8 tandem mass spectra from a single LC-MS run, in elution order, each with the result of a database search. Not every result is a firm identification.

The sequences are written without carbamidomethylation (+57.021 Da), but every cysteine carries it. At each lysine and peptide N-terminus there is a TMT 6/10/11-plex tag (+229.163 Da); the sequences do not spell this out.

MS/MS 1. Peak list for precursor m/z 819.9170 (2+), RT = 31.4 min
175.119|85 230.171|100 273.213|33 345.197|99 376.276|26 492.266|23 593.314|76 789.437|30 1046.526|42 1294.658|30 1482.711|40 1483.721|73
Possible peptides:
  DFTPVCTTELAR [90%]
Explained intensity: 74% | Bond coverage: 5 of 11 | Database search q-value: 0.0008 | Source protein: Peroxiredoxin-6 (prdx6, Q6PBK9) | Location: 41-52 | Residues the ladder does not order: P4-V5, C6-A11
Annotation:
175.119|85[y1] 230.171|100[whole tag] 273.213|33[n/a] 345.197|99[b1] 376.276|26[n/a] 492.266|23[b2] 593.314|76[b3] 789.437|30[b5] 1046.526|42[y9] 1294.658|30[y11] 1482.711|40[n/a] 1483.721|73[n/a]

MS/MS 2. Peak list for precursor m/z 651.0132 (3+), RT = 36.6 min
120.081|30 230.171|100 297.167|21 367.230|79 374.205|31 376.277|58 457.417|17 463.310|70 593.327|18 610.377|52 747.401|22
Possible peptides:
  HPEATVNFSEFSK [90%]
Explained intensity: 97% | Bond coverage: 5 of 12 | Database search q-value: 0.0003 | Source protein: High mobility group box 1a (hmgb1a, Q6NX86) | Location: 30-42 | Residues the ladder does not order: P2-E3, A4-E10
Annotation:
120.081|30[Imm-F] 230.171|100[whole tag] 297.167|21[b3^2] 367.230|79[b1] 374.205|31[b5-18^2] 376.277|58[y1] 457.417|17[n/a] 463.310|70[y2] 593.327|18[b3] 610.377|52[y3] 747.401|22[b5-18]

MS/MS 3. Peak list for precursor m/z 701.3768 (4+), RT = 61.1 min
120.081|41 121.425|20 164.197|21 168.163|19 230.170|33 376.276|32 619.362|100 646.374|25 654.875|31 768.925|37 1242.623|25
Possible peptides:
  RVVVSAPSPDAPMFVMGVNQDK [60%]
  other [40%]
Annotation:
120.081|41[Imm-F] 121.425|20[n/a] 164.197|21[n/a] 168.163|19[n/a] 230.170|33[whole tag] 376.276|32[y1] 619.362|100[y3] 646.374|25[b11-17^2] 654.875|31[b11^2] 768.925|37[b13^2] 1242.623|25[n/a]

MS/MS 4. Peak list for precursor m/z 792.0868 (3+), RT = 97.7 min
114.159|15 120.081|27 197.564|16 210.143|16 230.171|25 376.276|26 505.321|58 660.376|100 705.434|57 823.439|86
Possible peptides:
  TDITYPTGFMDVVSIEK [90%]
Explained intensity: 89% | Bond coverage: 5 of 16 | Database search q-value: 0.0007 | Source protein: Small ribosomal subunit protein eS4 (rps4x, Q642H9) | Location: 78-94 | Residues the ladder does not order: T1-T4, P6-V13, S14-I15
Annotation:
114.159|15[n/a] 120.081|27[Imm-F] 197.564|16[n/a] 210.143|16[n/a] 230.171|25[whole tag] 376.276|26[y1] 505.321|58[y2] 660.376|100[b4] 705.434|57[y4] 823.439|86[b5]

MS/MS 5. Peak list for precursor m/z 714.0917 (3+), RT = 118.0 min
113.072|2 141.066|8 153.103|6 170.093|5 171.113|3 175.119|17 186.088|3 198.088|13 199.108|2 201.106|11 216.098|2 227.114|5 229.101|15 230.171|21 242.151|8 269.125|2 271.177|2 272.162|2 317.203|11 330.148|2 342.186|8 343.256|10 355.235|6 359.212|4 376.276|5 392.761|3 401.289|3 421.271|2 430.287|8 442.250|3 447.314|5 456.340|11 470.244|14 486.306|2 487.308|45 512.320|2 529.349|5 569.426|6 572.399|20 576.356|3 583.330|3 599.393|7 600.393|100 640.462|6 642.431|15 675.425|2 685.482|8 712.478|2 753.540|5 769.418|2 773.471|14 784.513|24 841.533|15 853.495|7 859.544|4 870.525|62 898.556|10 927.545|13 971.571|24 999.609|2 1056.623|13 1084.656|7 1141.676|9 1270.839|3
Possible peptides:
  SLGLIAGGTGITPMLQLIR [99%]
Explained intensity: 80% | Bond coverage: 16 of 18 | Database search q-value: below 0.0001 | Source protein: NADH-cytochrome b5 reductase (cyb5r1, Q7ZVF8) | Location: 177-195 | Residues the ladder does not order: I5-A6
Annotation:
113.072|2[n/a] 141.066|8[n/a] 153.103|6[n/a] 170.093|5[n/a] 171.113|3[int. LG] 175.119|17[y1] 186.088|3[int. AGG] 198.088|13[int. GGT-18] 199.108|2[int. TP] 201.106|11[int. PM-28] 216.098|2[int. GGT] 227.114|5[n/a] 229.101|15[int. PM] 230.171|21[whole tag] 242.151|8[int. LQ] 269.125|2[n/a] 271.177|2[y2-17] 272.162|2[int. TGI] 317.203|11[b1] 330.148|2[int. TPM] 342.186|8[int. PML] 343.256|10[n/a] 355.235|6[int. LQL] 359.212|4[n/a] 376.276|5[n/a] 392.761|3[n/a] 401.289|3[y3] 421.271|2[n/a] 430.287|8[b2] 442.250|3[n/a] 447.314|5[n/a] 456.340|11[n/a] 470.244|14[int. PMLQ] 486.306|2[n/a] 487.308|45[b3] 512.320|2[y4-17] 529.349|5[y4] 569.426|6[n/a] 572.399|20[a4] 576.356|3[n/a] 583.330|3[int. PMLQL] 599.393|7[n/a] 600.393|100[b4] 640.462|6[n/a] 642.431|15[y5] 675.425|2[n/a] 685.482|8[n/a] 712.478|2[n/a] 753.540|5[n/a] 769.418|2[n/a] 773.471|14[y6] 784.513|24[b6] 841.533|15[b7] 853.495|7[y7-17] 859.544|4[n/a] 870.525|62[y7] 898.556|10[b8] 927.545|13[n/a] 971.571|24[y8] 999.609|2[b9] 1056.623|13[b10] 1084.656|7[y9] 1141.676|9[y10] 1270.839|3[n/a]
Looks chimeric with: LLLALVEAK (2+), giving 376.276 y1 | 447.314 y2 | 456.340 b2 | 569.426 b3 | 576.356 y3 | 640.462 b4 | 675.425 y4 | 753.540 b5 | 859.544 y6

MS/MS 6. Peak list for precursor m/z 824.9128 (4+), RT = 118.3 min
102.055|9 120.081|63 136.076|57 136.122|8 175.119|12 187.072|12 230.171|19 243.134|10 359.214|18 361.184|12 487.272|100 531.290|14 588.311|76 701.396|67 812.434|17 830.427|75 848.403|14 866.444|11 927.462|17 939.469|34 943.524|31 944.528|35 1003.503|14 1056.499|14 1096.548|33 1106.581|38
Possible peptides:
  EQPLDDEMKDAFQNAYLELGGLGER [99%]
Explained intensity: 82% | Bond coverage: 14 of 24 | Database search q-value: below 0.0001 | Source protein: Sodium/potassium-transporting ATPase subunit alpha (atp1a1a.1, Q9DGL6) | Location: 532-556 | Residues the ladder does not order: P3-D5, M8-F12, N14-A15, L17-E18, G21-L22, G23-E24
Annotation:
102.055|9[Imm-E] 120.081|63[Imm-F] 136.076|57[Imm-Y] 136.122|8[n/a] 175.119|12[y1] 187.072|12[int. DA] 230.171|19[whole tag] 243.134|10[int. LE] 359.214|18[b1] 361.184|12[y3] 487.272|100[b2] 531.290|14[y5] 588.311|76[y6] 701.396|67[y7] 812.434|17[b5] 830.427|75[n/a] 848.403|14[n/a] 866.444|11[n/a] 927.462|17[b6] 939.469|34[b12^2] 943.524|31[y9] 944.528|35[y9+i] 1003.503|14[b13^2] 1056.499|14[b7] 1096.548|33[n/a] 1106.581|38[y10]

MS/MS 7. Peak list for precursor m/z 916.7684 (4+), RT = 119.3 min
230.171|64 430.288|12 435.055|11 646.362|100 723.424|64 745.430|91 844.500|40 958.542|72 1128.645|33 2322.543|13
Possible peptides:
  SITDVVNVGIGGSDLGPLM[Oxidation]VTEALKPYSK [60%]
  other [40%]
Annotation:
230.171|64[whole tag] 430.288|12[b2] 435.055|11[n/a] 646.362|100[b4] 723.424|64[y4] 745.430|91[b5] 844.500|40[b6] 958.542|72[b7] 1128.645|33[n/a] 2322.543|13[n/a]

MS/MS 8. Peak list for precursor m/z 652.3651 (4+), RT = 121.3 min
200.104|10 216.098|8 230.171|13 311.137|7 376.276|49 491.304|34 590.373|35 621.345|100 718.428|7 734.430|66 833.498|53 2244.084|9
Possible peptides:
  YLDIVLDTLQQASQAQVDK [90%]
Explained intensity: 96% | Bond coverage: 7 of 18 | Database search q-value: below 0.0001 | Source protein: Importin subunit beta-1 (kpnb1, A0A0R4IMZ8) | Location: 731-749 | Residues the ladder does not order: Y1-D3, L6-A15
Annotation:
200.104|10[int. QA] 216.098|8[int. SQ] 230.171|13[whole tag] 311.137|7[n/a] 376.276|49[y1] 491.304|34[y2] 590.373|35[y3] 621.345|100[b3] 718.428|7[y4] 734.430|66[b4] 833.498|53[b5] 2244.084|9[n/a]

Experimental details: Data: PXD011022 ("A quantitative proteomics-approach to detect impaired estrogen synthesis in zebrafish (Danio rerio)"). Species of origin: Danio rerio. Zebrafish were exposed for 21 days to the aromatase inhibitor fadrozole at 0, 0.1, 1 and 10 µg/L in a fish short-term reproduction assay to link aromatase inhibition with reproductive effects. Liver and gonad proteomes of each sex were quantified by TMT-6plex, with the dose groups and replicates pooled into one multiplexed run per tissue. Tissue homogenized in urea/thiourea/CHAPS/TEAB; TCEP reduction, iodoacetamide alkylation, overnight trypsin digestion; TMT-6plex labelling and pooling; nanoLC gradient 5–95% acetonitrile, data-dependent acquisition on Q Exactive. Protease used: trypsin. Instrument of acquisition: Q Exactive.